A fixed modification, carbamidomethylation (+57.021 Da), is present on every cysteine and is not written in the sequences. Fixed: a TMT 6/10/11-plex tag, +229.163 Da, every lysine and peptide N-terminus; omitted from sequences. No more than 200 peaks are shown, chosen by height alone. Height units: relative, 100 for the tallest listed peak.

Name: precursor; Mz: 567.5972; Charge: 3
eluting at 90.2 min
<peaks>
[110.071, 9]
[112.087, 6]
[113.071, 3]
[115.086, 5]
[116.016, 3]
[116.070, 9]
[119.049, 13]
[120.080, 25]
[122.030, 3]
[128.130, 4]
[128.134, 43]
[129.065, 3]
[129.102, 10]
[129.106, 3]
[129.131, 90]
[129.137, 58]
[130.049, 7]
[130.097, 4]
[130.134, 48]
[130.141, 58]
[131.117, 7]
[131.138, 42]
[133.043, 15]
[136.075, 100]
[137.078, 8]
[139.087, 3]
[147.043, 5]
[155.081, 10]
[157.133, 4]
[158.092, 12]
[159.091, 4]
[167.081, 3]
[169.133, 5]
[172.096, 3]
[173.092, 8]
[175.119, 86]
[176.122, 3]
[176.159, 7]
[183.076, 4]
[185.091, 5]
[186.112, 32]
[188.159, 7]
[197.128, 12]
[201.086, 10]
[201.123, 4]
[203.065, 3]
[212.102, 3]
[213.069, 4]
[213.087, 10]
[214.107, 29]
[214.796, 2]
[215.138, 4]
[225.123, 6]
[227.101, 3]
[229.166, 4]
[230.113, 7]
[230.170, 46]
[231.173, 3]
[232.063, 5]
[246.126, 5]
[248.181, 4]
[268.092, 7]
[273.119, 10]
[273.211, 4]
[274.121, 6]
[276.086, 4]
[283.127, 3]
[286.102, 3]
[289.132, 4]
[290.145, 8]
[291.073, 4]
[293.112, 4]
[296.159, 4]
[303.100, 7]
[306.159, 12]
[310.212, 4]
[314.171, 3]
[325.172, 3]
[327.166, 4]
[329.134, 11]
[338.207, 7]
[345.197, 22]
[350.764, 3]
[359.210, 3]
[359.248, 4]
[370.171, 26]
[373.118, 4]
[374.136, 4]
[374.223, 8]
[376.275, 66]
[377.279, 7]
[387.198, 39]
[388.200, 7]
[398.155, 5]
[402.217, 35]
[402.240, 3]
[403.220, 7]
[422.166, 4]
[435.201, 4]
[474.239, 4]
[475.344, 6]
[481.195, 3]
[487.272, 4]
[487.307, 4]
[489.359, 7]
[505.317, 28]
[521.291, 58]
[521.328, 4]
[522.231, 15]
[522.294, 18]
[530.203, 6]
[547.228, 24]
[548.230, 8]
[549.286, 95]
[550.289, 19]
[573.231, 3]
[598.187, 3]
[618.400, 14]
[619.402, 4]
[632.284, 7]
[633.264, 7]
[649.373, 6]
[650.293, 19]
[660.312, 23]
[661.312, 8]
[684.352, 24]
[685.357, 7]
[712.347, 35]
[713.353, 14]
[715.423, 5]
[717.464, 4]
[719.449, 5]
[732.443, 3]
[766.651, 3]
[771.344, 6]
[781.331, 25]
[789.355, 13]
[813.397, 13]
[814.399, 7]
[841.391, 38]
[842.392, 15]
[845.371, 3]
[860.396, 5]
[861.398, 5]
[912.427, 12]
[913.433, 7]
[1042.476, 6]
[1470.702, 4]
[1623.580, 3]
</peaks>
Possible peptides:
* DGFYEAELCPDR [firm]
Modifications: only the fixed ones
Chemical formula: C71[13C]4H110N17[15N]O25S
Calculated monoisotopic mass: 1699.7715 Da
Precursor error: -1.0 ppm
Intensity explained: 69%
Observed mass: 1699.770 Da
Peak assignments: 112.087 immonium R-NH3, 120.080 immonium F, 128.130 tag reporter, 128.134 tag reporter, 129.131 tag reporter, 129.137 tag reporter, 130.134 tag reporter, 130.141 tag reporter, 131.138 tag reporter, 133.043 immonium C(cam), 136.075 immonium Y, 137.078 immonium Y isotope, 158.092 y1-NH3, 173.092 internal EA-CO, 175.119 y1, 176.122 y1 isotope, 183.076 internal EA-H2O, 185.091 internal PD-CO, 201.086 internal EA, 213.087 internal PD, 230.170 intact tag, 231.173 intact tag isotope, 246.126 internal LC-CO, 273.119 y2-NH3, 274.121 internal LC, 290.145 y2, 293.112 internal YE, 296.159 internal AEL-H2O, 314.171 internal AEL, 345.197 b1, 370.171 y3-NH3, 373.118 internal CPD, 374.223 a2, 387.198 y3, 388.200 y3 isotope, 402.217 b2, 403.220 b2 isotope, 521.291 a3, 522.294 a3 isotope, 530.203 y4-NH3, 547.228 y4, 548.230 y4 isotope, 549.286 b3, 550.289 b3 isotope, 650.293 y10++, 660.312 y5, 661.312 y5 isotope, 684.352 a4, 685.357 a4 isotope, 712.347 b4, 713.353 b4 isotope, 771.344 y6-H2O, 789.355 y6, 813.397 a5, 814.399 a5 isotope, 841.391 b5, 842.392 b5 isotope, 860.396 y7, 861.398 y7 isotope, 912.427 b6, 913.433 b6 isotope

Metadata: Sample: Homo sapiens. Recorded for this sample: strain: KKU-100; material: biliary tract cancer cells; extract: whole proteome. For digestion, trypsin was used. MS instrument: Q Exactive.